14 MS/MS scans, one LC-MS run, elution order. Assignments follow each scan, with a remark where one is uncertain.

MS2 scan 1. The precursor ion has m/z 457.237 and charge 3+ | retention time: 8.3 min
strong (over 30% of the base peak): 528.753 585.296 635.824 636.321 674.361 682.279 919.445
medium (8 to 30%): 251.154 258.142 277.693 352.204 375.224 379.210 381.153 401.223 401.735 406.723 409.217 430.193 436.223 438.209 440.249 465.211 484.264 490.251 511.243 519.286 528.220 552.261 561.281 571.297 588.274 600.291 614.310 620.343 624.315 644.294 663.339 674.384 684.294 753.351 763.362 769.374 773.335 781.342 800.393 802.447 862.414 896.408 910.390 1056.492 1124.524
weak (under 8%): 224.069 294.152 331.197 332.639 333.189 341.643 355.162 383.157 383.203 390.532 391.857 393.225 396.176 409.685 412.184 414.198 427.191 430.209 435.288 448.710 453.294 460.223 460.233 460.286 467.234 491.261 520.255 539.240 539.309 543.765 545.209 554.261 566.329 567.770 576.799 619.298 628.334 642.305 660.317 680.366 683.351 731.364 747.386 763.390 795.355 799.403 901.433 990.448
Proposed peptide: no confident match

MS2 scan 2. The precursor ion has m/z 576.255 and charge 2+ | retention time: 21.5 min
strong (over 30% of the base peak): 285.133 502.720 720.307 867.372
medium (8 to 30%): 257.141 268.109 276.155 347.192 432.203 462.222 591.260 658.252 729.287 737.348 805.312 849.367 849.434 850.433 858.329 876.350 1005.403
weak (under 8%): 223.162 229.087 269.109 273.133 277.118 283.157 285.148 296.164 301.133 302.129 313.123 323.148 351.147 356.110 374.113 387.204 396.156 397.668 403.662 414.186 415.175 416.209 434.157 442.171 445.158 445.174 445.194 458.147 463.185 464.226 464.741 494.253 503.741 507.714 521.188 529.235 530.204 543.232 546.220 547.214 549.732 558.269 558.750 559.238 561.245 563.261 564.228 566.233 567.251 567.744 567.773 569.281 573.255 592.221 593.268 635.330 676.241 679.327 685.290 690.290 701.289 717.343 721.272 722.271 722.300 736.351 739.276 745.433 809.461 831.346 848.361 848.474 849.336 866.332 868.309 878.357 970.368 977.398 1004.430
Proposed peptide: FHFEEDAEK (75%)
Fragment ions: 257.141 -> a2; 276.155 -> y2; 277.118 -> int(FE); 285.133 -> b2; 347.192 -> y3; 414.186 -> b3-H2O; 432.203 -> b3; 445.158 -> int(EEDA); 445.194 -> y4-NH3; 462.222 -> y4; 502.720 -> y8^2+; 521.188 -> int(FEED); 543.232 -> b4-H2O; 561.245 -> b4; 567.251 -> precursor-H2O^2+; 567.744 -> precursor-NH3^2+; 573.255 -> y5-H2O; 591.260 -> y5; 690.290 -> b5; 720.307 -> y6; 805.312 -> b6; 848.361 -> a7; 849.367 -> y7-H2O; 858.329 -> b7-H2O; 867.372 -> y7; 876.350 -> b7; 977.398 -> a8; 1004.430 -> y8; 1005.403 -> b8

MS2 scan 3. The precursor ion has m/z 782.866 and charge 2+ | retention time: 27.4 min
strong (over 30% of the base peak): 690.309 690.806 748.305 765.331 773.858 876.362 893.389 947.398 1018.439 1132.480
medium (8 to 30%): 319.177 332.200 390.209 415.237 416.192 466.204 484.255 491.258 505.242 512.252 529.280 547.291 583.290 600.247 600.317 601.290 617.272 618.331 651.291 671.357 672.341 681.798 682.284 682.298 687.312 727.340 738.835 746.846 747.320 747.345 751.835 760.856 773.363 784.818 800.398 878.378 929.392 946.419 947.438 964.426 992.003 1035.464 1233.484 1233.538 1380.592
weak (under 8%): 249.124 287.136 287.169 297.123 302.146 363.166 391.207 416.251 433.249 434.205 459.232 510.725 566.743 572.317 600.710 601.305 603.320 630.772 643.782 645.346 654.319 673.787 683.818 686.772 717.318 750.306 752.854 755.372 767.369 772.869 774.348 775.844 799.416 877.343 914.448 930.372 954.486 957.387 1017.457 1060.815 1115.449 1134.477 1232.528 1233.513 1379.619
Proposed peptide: AIFTNAAQ[Ammonia-loss]NC[Carbamidomethyl]TAGSR (50%)
Fragment ions: 249.124 -> int(FT); 287.136 -> int(TNA); 297.123 -> int(AQ[Ammonia-loss]N); 302.146 -> y3-NH3; 319.177 -> y3; 332.200 -> b3; 363.166 -> int(FTN); 390.209 -> y4; 415.237 -> b4-H2O; 433.249 -> b4; 434.205 -> int(FTNA); 491.258 -> y5; 529.280 -> b5-H2O; 547.291 -> b5; 566.743 -> y11^2+; 600.317 -> b6-H2O; 601.305 -> b6-NH3; 617.272 -> y12^2+; 618.331 -> b6; 651.291 -> y6; 671.357 -> b7-H2O; 672.341 -> b7-NH3; 681.798 -> y13-H2O^2+; 682.284 -> y13-NH3^2+; 682.298 -> y13-H2O^2+ isotope; 690.806 -> y13^2+; 738.835 -> y14-NH3^2+; 747.320 -> y7-H2O; 747.345 -> y14^2+; 748.305 -> y7-NH3; 765.331 -> y7; 773.858 -> precursor-H2O^2+; 774.348 -> precursor-NH3^2+; 800.398 -> b8; 876.362 -> y8; 914.448 -> b9; 929.392 -> y9-H2O; 930.372 -> y9-NH3; 947.398 -> y9; 1018.439 -> y10; 1115.449 -> y11-NH3; 1132.480 -> y11; 1233.538 -> y12; 1380.592 -> y13

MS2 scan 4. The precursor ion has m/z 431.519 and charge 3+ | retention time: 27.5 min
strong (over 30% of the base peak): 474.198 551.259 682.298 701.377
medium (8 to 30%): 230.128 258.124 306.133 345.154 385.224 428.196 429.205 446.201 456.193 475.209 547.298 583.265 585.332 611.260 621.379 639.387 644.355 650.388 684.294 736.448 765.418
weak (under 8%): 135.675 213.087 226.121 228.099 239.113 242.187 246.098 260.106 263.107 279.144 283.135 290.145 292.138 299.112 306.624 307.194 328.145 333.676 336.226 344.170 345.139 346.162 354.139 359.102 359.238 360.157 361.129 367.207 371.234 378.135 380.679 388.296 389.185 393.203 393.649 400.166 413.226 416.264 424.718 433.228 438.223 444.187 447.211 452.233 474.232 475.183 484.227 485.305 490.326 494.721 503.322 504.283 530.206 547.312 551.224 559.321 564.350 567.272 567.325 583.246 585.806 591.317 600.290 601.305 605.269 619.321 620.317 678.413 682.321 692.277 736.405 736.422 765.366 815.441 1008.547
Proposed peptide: QFS[Dehydrated]EHMGGFDR (45%); QFSE[Dehydrated]HMGGFDR (40%)
The site of the modification is ambiguous.
Fragment ions, assuming the first: 239.113 -> y4-NH3^2+; 258.124 -> b2-H2O; 290.145 -> y2; 306.133 -> b5^2+; 345.154 -> b3; 400.166 -> b7^2+; 456.193 -> b4-H2O; 474.198 -> b4; 551.259 -> y5; 583.265 -> a5; 611.260 -> b5; 682.298 -> y6

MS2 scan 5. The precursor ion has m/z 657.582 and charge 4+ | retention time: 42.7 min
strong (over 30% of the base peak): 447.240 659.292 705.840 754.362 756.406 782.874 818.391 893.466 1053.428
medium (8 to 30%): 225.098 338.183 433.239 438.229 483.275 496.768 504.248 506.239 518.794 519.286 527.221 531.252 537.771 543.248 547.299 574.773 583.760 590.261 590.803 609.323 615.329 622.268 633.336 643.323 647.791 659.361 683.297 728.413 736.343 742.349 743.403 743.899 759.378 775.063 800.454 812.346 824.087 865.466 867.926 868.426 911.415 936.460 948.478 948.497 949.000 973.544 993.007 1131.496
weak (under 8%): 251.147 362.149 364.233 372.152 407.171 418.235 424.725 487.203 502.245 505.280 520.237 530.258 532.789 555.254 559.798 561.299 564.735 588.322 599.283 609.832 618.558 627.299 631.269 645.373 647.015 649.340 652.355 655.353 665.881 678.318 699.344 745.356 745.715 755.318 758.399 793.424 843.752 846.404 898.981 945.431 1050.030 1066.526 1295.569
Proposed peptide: TGFSHILHVAGPIYSSSNPDES[Formyl]RK (30%)
Fragment ions: 338.183 -> int(SHI); 418.235 -> y3; 438.229 -> b8-H2O^2+; 447.240 -> b8^2+; 496.768 -> b9^2+; 530.258 -> y4-NH3; 547.299 -> y4; 609.323 -> b12^2+; 615.329 -> a6; 643.323 -> b6; 665.881 -> b13^2+; 705.840 -> y12^2+; 728.413 -> a7; 742.349 -> y6-NH3; 745.356 -> y13-H2O^2+; 745.715 -> y20^3+; 754.362 -> y13^2+; 756.406 -> b7; 759.378 -> y6; 782.874 -> y14^2+; 818.391 -> y15^2+; 867.926 -> y16^2+; 868.426 -> y16^2+ isotope; 893.466 -> b8; 936.460 -> y17^2+; 993.007 -> y18^2+

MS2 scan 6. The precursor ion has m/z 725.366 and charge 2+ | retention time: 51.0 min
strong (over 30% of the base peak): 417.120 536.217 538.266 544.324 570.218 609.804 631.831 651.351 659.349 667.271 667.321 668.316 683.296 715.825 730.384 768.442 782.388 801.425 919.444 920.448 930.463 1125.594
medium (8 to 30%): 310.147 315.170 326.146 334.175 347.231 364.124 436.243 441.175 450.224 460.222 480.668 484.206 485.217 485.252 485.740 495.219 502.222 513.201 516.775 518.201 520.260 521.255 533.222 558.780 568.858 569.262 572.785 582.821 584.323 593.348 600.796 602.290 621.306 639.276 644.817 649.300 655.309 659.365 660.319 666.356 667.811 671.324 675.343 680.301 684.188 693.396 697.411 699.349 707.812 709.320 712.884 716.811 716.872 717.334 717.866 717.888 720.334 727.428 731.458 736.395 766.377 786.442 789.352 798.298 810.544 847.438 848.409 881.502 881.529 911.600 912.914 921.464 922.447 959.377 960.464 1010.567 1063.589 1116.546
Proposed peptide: IGYWEAAN[Deamidated]GAQIR (98%)
Fragment ions: 334.175 -> b3; 520.260 -> b4; 544.324 -> y5; 558.780 -> y10^2+; 621.306 -> a5; 649.300 -> b5; 659.349 -> y6; 720.334 -> b6; 730.384 -> y7; 801.425 -> y8; 930.463 -> y9; 1116.546 -> y10

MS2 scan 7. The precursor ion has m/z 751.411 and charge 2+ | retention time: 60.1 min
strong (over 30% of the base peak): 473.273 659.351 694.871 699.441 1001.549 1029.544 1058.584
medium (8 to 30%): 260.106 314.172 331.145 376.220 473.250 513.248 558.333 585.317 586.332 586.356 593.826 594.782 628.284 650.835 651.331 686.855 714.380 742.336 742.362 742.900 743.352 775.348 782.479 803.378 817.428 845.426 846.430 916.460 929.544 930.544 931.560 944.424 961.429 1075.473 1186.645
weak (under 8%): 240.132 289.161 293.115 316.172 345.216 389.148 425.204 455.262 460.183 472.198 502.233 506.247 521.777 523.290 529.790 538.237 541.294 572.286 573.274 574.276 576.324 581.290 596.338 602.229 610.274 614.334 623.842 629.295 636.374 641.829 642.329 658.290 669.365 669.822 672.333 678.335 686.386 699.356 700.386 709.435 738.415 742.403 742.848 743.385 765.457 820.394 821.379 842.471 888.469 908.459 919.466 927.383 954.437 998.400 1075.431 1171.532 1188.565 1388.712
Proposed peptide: LAMQEVMLLPTGAK (75%)
Fragment ions: 260.106 -> int(MQ); 316.172 -> b3; 331.145 -> int(AMQ); 376.220 -> y4; 389.148 -> int(MQE); 455.262 -> y5-H2O; 460.183 -> int(AMQE); 473.273 -> y5; 529.790 -> y10^2+; 573.274 -> b5; 585.317 -> y11-NH3^2+; 586.356 -> y6; 593.826 -> y11^2+; 650.835 -> y12-NH3^2+; 651.331 -> y12-NH3^2+ isotope; 659.351 -> y12^2+; 672.333 -> b6; 694.871 -> y13^2+; 699.441 -> y7; 742.403 -> precursor-H2O^2+; 742.900 -> precursor-NH3^2+; 803.378 -> b7; 888.469 -> a8; 916.460 -> b8; 929.544 -> y9; 930.544 -> y9 isotope; 1001.549 -> a9; 1029.544 -> b9; 1058.584 -> y10; 1186.645 -> y11; 1388.712 -> y13

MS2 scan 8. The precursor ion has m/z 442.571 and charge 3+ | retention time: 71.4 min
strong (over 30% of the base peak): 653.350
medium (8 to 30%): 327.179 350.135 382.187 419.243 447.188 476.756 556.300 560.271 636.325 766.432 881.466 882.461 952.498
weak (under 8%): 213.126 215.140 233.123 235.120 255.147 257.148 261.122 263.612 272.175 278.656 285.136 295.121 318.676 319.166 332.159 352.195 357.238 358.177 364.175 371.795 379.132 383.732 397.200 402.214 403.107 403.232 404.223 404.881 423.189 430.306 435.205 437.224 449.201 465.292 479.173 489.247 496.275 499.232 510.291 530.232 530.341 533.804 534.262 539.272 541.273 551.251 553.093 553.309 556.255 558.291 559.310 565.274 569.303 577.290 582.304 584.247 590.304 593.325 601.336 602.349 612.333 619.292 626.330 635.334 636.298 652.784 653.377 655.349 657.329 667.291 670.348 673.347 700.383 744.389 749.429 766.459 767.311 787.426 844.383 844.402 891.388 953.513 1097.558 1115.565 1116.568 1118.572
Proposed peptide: IPYADIPHFPR (99%)
Fragment ions: 235.120 -> int(PH); 255.147 -> y2-NH3; 261.122 -> int(PY); 272.175 -> y2; 278.656 -> y4^2+; 285.136 -> int(HF); 327.179 -> y5^2+; 332.159 -> int(PYA); 350.135 -> int(YAD); 382.187 -> int(PHF); 402.214 -> y3-NH3; 419.243 -> y3; 447.188 -> int(PYAD); 476.756 -> y8^2+; 539.272 -> y4-NH3; 556.300 -> y4; 558.291 -> y9^2+; 560.271 -> b5; 636.325 -> y5-NH3; 653.350 -> y5; 655.349 -> b6-H2O; 657.329 -> int(PYADIP); 673.347 -> b6; 766.432 -> y6; 881.466 -> y7; 952.498 -> y8; 1097.558 -> y9-H2O; 1115.565 -> y9; 1116.568 -> y9 isotope

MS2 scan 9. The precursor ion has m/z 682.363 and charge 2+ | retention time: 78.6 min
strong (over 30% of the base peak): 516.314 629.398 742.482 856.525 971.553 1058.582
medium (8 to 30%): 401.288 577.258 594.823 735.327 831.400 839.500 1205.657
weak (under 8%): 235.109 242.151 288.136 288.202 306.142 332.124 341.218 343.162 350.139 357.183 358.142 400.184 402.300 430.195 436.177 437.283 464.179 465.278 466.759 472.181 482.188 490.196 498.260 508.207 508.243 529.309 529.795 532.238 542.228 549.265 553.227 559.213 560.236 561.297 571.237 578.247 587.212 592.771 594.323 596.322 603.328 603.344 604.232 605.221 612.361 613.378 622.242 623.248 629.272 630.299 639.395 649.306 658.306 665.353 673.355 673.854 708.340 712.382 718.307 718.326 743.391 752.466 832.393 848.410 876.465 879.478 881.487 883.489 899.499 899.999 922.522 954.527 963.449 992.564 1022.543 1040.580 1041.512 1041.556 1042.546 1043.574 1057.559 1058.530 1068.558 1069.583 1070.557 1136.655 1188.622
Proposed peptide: SAFSDNLIDVIR[Methyl] (50%); SAFSDNLID[Methyl]VIR (25%)
The site of the modification is ambiguous.
Fragment ions, assuming the first: 235.109 -> int(FS); 288.136 -> b3-H2O; 306.142 -> b3; 341.218 -> int(NLI); 343.162 -> int(DNL); 401.288 -> y3; 430.195 -> int(SDNL); 464.179 -> int(FSDN); 490.196 -> b5-H2O; 508.207 -> b5; 516.314 -> y4; 529.795 -> y9^2+; 594.323 -> y10-H2O^2+; 594.823 -> y10-NH3^2+; 603.328 -> y10^2+; 604.232 -> b6-H2O; 605.221 -> b6-NH3; 622.242 -> b6; 629.398 -> y5; 673.355 -> precursor-H2O^2+; 673.854 -> precursor-NH3^2+; 718.307 -> b7-NH3; 735.327 -> b7; 742.482 -> y6; 839.500 -> y7-NH3; 848.410 -> b8; 856.525 -> y7; 954.527 -> y8-NH3; 963.449 -> b9; 971.553 -> y8; 1040.580 -> y9-H2O; 1041.556 -> y9-NH3; 1058.582 -> y9; 1188.622 -> y10-NH3; 1205.657 -> y10

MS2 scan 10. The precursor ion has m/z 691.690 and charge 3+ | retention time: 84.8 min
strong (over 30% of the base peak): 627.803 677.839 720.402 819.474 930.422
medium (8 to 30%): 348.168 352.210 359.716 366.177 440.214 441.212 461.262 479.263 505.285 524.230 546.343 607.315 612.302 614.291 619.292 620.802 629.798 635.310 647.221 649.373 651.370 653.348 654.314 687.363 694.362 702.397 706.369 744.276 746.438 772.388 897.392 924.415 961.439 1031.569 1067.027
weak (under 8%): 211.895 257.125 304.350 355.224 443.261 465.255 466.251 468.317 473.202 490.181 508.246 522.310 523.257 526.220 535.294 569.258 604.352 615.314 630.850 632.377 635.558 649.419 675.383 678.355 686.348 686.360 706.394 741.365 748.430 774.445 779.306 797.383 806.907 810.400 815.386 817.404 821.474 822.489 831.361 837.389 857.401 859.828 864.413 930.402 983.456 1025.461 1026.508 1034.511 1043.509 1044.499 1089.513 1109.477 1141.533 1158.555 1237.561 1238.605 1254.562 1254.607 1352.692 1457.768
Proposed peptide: LN[Deamidated]HLAVAVPNLDEASSFFK (95%)
Fragment ions: 348.168 -> b3-H2O; 366.177 -> b3; 440.214 -> int(PNLD); 479.263 -> b4; 569.258 -> int(PNLDE); 615.314 -> y5; 619.292 -> y11-NH3^2+; 627.803 -> y11^2+; 649.373 -> b6; 686.348 -> y6; 694.362 -> b13^2+; 702.397 -> b7-H2O; 720.402 -> b7; 797.383 -> y7-H2O; 815.386 -> y7; 819.474 -> b8; 930.422 -> y8; 1043.509 -> y9; 1237.561 -> y11-NH3; 1254.607 -> y11

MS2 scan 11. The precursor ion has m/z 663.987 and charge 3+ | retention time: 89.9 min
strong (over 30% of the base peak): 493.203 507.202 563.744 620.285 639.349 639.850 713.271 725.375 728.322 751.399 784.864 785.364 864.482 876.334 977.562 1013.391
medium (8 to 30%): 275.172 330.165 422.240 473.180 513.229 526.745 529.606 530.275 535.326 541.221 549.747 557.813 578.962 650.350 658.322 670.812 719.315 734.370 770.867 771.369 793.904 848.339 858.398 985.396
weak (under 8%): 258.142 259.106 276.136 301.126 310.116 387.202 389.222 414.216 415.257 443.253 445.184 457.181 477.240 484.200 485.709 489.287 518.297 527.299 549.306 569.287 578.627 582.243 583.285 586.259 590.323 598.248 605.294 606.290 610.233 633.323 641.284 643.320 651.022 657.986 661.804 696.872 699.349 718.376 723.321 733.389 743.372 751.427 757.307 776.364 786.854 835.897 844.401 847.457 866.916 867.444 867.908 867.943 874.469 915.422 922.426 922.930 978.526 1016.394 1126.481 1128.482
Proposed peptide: C[Pyro-carbamidomethyl]IFHGDYHILTDIFQK (70%)
Fragment ions: 258.142 -> y2-NH3; 275.172 -> y2; 276.136 -> int(FQ); 310.116 -> int(HGD); 330.165 -> int(LTD); 414.216 -> int(YHI); 422.240 -> y3; 443.253 -> int(ILTD); 457.181 -> int(FHGD); 473.180 -> int(HGDY); 489.287 -> y8^2+; 507.202 -> b8^2+; 513.229 -> a4; 518.297 -> y4-NH3; 527.299 -> int(YHIL); 529.606 -> y13^3+; 535.326 -> y4; 541.221 -> b4; 549.306 -> y9-NH3^2+; 557.813 -> y9^2+; 563.744 -> b9^2+; 578.627 -> y14^3+; 598.248 -> b5; 620.285 -> b10^2+; 633.323 -> y5-NH3; 639.349 -> y10^2+; 639.850 -> y10^2+ isotope; 650.350 -> y5; 657.986 -> precursor-H2O^3+; 658.322 -> precursor-NH3^3+; 661.804 -> b11-H2O^2+; 670.812 -> b11^2+; 713.271 -> b6; 719.315 -> b12-H2O^2+; 725.375 -> y12^2+; 728.322 -> b12^2+; 733.389 -> y6-H2O; 734.370 -> y6-NH3; 751.399 -> y6; 784.864 -> b13^2+; 785.364 -> b13^2+ isotope; 793.904 -> y13^2+; 847.457 -> y7-NH3; 848.339 -> a7; 858.398 -> b14^2+; 864.482 -> y7; 867.444 -> y14^2+; 876.334 -> b7; 922.426 -> b15^2+; 977.562 -> y8; 985.396 -> a8; 1013.391 -> b8; 1126.481 -> b9

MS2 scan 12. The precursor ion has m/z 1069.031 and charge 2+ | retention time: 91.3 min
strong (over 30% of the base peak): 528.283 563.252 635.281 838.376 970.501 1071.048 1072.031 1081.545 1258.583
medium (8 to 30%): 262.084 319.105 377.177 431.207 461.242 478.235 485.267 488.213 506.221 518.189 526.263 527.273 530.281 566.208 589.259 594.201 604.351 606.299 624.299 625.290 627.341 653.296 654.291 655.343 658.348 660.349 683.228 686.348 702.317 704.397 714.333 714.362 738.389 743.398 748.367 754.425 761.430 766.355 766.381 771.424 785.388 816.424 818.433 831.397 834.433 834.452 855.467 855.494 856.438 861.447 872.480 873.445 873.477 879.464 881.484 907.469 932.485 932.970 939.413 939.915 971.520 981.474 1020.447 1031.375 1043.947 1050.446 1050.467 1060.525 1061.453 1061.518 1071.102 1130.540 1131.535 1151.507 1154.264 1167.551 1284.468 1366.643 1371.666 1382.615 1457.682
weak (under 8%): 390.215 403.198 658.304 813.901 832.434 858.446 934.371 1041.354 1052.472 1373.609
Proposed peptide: STLEVQLTITPDFQWDDK at M+1 (60%)
Fragment ions: 431.207 -> b4; 530.281 -> b5; 563.252 -> y4; 658.348 -> b6; 771.424 -> b7; 838.376 -> y6; 872.480 -> b8; 873.477 -> b8 isotope; 1050.446 -> y8; 1151.507 -> y9

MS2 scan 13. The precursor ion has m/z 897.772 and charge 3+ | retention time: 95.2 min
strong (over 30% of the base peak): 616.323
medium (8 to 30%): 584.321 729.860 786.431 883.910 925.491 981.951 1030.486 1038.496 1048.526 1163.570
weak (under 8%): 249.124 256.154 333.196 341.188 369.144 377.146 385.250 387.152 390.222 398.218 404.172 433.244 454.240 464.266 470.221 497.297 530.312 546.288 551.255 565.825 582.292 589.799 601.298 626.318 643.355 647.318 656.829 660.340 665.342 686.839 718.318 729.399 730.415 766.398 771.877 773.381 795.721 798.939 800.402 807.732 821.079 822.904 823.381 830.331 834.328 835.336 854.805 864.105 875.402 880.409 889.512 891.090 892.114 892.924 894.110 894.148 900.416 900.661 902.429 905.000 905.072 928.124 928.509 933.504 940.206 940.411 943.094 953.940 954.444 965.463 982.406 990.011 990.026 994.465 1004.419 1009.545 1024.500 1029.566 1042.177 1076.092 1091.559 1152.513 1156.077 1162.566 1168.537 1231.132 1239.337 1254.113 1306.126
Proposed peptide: FIH[Oxidation]VAPPFPSSDFANDFGIPWWK (35%); FIHVAP[Oxidation]PFPSSDFANDFGIPWWK (5%)
The site of the modification is ambiguous.
Fragment ions, assuming the first: 333.196 -> y2; 341.188 -> b6^2+; 377.146 -> int(NDF); 387.152 -> int(PSSD); 454.240 -> b8-H2O^2+; 470.221 -> int(PWW); 546.288 -> b10-H2O^2+; 584.321 -> b5; 589.799 -> b11-H2O^2+; 616.323 -> y4; 647.318 -> b12-H2O^2+; 729.399 -> y5; 729.860 -> b13^2+; 786.431 -> y6; 875.402 -> y15-NH3^2+; 883.910 -> y15^2+; 925.491 -> b8; 933.504 -> y7; 981.951 -> b18^2+; 1038.496 -> b19^2+; 1048.526 -> y8; 1091.559 -> b10-H2O; 1162.566 -> y9

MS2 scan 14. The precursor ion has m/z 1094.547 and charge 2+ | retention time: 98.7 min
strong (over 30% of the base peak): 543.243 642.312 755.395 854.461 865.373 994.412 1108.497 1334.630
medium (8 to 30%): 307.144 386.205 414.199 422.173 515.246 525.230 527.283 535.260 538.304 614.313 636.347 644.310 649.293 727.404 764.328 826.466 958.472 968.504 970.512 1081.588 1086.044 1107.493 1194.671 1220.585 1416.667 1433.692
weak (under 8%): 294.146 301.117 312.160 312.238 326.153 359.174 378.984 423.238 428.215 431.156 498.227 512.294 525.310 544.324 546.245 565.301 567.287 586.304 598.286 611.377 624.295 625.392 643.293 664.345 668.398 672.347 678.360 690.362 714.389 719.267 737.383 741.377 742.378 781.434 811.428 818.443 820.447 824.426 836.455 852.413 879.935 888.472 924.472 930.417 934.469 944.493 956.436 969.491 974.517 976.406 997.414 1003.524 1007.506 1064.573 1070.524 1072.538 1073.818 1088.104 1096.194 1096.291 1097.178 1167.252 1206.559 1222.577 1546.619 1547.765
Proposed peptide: not identified

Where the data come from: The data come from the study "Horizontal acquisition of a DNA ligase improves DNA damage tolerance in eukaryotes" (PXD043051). The sample was obtained from Adineta vaga. Bdelloid rotifer Adineta vaga was exposed to X-ray radiation and its soluble proteome was compared with non-irradiated animals at several times after irradiation. The aim was to find proteins induced by ionizing radiation, such as a horizontally acquired DNA ligase. Recorded for this sample: material: whole animal soluble protein extract. The proteins underwent trypsin digestion. Instrument: timsTOF Pro.